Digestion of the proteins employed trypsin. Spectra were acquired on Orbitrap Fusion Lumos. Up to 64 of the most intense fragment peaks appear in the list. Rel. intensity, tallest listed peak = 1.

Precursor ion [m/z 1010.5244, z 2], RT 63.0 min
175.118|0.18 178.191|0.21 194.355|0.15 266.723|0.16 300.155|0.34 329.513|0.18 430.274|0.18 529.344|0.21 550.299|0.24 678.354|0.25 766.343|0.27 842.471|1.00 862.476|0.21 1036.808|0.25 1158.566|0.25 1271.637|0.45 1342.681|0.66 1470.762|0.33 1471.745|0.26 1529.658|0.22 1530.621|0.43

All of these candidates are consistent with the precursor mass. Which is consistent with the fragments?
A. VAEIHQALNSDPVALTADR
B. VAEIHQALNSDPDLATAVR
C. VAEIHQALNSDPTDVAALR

C
Count the b and y ions that match: 10 for A, 10 for B and 12 for C.

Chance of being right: 99%
Ion assignments: 175.118 y1, 300.155 b3, 430.274 y4, 529.344 y5, 550.299 b5, 678.354 b6, 842.471 y8, 862.476 b8, 1158.566 y11, 1271.637 y12, 1342.681 y13, 1470.762 y14